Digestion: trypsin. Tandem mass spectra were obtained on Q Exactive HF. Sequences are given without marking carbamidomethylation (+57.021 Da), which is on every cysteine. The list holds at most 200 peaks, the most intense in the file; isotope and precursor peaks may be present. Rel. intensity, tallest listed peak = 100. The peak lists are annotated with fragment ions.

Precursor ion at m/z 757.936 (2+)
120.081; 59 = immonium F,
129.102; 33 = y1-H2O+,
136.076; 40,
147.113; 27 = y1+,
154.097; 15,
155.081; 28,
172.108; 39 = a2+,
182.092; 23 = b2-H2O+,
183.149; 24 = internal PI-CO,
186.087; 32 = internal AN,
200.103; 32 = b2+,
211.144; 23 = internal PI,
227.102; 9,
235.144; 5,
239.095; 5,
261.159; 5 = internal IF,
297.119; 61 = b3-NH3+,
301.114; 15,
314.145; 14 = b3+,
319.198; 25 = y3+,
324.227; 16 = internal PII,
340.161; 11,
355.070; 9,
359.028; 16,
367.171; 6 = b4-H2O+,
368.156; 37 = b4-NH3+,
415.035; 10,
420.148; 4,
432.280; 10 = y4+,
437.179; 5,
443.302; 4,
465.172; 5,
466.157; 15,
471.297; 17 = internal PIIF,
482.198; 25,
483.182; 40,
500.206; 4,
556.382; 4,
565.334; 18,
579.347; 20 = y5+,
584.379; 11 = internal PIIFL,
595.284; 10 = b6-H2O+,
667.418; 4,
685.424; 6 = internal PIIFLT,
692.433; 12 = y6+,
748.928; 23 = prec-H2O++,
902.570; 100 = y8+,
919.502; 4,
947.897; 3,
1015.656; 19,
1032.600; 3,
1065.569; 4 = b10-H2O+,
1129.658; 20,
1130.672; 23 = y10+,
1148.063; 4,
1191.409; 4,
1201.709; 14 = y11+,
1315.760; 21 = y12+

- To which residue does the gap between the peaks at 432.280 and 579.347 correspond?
  The gap equals 147.067 and corresponds to phenylalanine (F), which has a residue mass of 147.068.

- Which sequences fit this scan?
  1. QANAEVPIIFLTAK, probability 0.99

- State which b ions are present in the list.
  b2 and b3.

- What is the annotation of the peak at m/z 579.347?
  m/z 579.347 is labelled y5+, which refers to the last 5 residues (FLTAK), charge 1+.